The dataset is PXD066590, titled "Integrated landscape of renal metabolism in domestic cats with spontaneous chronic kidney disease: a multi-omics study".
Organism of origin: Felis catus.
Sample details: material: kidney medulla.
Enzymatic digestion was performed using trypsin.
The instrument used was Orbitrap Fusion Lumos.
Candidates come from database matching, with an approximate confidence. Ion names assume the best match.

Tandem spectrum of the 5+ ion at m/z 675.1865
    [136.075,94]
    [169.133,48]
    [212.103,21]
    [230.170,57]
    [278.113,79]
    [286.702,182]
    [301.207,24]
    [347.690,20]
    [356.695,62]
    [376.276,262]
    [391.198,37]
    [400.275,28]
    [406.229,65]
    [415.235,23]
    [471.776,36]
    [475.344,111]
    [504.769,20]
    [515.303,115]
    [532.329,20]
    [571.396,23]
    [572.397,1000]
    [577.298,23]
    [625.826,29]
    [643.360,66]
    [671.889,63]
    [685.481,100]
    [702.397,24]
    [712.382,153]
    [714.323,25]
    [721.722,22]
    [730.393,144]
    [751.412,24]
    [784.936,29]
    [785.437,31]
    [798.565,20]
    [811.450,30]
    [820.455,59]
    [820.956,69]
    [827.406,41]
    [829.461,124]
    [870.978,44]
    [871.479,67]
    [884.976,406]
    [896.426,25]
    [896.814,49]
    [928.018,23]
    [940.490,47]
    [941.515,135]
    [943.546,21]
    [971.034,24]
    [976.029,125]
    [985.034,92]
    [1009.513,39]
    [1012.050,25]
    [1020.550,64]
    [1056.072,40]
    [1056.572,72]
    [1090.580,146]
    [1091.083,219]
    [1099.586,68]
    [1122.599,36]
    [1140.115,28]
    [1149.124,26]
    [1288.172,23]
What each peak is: 136.075 [immonium Y], 230.170 [tag ion], 278.113 [int(YN)], 286.702 [y3²⁺], 301.207 [b1], 376.276 [y1], 391.198 [int(YNL)], 400.275 [b2], 475.344 [y2], 515.303 [b3], 572.397 [y3], 643.360 [b4], 671.889 [b10²⁺], 685.481 [y4], 702.397 [a5], 712.382 [b5-H2O], 730.393 [b5], 784.936 [b12²⁺], 785.437 [b12²⁺+i], 798.565 [y5], 811.450 [b6-H2O], 820.455 [b13²⁺], 820.956 [b13²⁺+i], 829.461 [b6], 884.976 [b14²⁺], 941.515 [b15²⁺], 976.029 [b16-H2O²⁺], 985.034 [b16²⁺], 1020.550 [b17²⁺], 1056.072 [b18²⁺], 1056.572 [b18²⁺+i], 1090.580 [b19-H2O²⁺], 1091.083 [b19-NH3²⁺], 1099.586 [b19²⁺], 1140.115 [b20-H2O²⁺], 1149.124 [b20²⁺]
Possible peptides:
1. [TMT6plex]-AVDQSVLLMRPEAELSAASVYNLLPVK[TMT6plex]	0.99
Formula: C146[13C]8H257N35[15N]2O44S
Theoretical neutral mass: 3370.8940 Da
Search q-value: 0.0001
Protein: Alpha-2-macroglobulin (A2M, A0ABI7YCN6)
Protein positions: 588-614
Protein's organism: Felis catus